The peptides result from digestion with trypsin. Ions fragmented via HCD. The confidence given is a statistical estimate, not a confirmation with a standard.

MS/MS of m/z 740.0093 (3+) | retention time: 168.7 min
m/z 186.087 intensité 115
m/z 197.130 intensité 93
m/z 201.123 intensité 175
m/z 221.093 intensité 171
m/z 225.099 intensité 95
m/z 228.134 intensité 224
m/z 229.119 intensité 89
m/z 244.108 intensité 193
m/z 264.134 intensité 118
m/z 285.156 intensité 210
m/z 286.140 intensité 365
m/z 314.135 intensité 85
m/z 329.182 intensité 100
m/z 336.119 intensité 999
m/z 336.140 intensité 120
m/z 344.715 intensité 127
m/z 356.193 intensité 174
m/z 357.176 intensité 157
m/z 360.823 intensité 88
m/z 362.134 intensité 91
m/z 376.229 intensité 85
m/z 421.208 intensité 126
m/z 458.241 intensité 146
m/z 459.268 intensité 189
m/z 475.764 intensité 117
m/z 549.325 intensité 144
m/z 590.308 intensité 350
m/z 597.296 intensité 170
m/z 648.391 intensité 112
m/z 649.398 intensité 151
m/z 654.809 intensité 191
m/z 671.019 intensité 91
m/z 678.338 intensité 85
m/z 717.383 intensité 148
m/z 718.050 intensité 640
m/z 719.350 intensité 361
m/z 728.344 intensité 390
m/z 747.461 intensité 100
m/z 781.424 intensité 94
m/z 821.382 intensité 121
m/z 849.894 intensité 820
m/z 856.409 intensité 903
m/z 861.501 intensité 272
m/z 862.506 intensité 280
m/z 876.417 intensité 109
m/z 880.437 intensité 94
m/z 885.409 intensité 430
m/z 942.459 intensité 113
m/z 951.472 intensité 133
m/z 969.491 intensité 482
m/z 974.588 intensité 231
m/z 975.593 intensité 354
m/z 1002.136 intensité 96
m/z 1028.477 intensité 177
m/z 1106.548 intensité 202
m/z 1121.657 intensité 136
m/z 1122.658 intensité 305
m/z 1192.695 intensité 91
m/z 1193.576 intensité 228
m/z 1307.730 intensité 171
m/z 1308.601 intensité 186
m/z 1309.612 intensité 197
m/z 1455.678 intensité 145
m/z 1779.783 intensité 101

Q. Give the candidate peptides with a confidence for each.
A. YGDLAGWFDSHLHEMGLNR
Match confidence: 99%

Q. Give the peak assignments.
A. b3 = 336.12; y7 = 856.41; y14^2 = 849.89; y8 = 969.49; y15^2 = 885.41; y12^2 = 728.34; internal-GDL = 286.14; y6 = 719.35; y5 = 590.31; y10 = 1193.58; internal-LN = 228.13; y9 = 1106.55; y11 M+1 = 1309.61; internal-GW = 244.11; y11^2 = 654.81; y4 = 459.27; y11 = 1308.60; internal-DL-CO = 201.12; b2 = 221.09; y10^2 = 597.30; internal-GDLA = 357.18; y12 = 1455.68; y13^2 = 821.38; internal-SH = 225.10; internal-DL = 229.12
Apparently also in the isolation window: AVNAFINVVTSTLK/2 at m/z 738.93, with b3 = 285.16; b4 = 356.19; y5 = 549.33; y6 = 648.39; y7 = 747.46; y8 = 861.50; y9 = 974.59; y10 = 1121.66; y11 = 1192.70